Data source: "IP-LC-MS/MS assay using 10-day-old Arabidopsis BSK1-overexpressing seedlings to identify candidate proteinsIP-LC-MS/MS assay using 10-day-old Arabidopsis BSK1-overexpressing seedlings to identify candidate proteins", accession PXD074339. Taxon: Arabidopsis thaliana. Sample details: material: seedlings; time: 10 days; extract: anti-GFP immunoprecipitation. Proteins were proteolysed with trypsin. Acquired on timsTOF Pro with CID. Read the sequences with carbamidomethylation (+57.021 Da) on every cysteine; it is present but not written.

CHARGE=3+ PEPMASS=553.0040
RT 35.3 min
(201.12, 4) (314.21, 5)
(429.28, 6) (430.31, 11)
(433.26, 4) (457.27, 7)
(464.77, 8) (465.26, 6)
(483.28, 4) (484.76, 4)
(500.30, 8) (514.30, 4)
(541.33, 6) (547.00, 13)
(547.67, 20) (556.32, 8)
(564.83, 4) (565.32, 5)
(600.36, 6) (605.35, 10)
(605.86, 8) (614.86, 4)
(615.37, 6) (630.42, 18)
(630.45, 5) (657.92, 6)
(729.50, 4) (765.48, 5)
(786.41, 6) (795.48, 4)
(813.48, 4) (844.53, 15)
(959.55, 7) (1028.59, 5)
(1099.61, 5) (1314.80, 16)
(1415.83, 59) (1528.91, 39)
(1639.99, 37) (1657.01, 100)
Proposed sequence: KLTGGKLDDVTVIVAK, 99%
PTMs: none | Calculated monoisotopic mass: 1655.9822 Da | Backbone bonds with an ion: 10 of 15 | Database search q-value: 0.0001 | Order not fixed by the main ion series: K6-L7, I13-K16
Peak identities: 201.12: y2-NH3, 314.21: internal-TVI, 429.28: a5, 430.31: y4, 457.27: b5, 464.77: b9++, 514.30: b10++, 547.00: precursor-H2O+++, 556.32: b11-NH3++, 564.83: b11++, 605.35: b12-H2O++, 630.42: y6, 729.50: y7, 795.48: b8-H2O, 813.48: b8, 844.53: y8, 959.55: y9, 1314.80: y13, 1415.83: y14, 1528.91: y15, 1657.01: precursor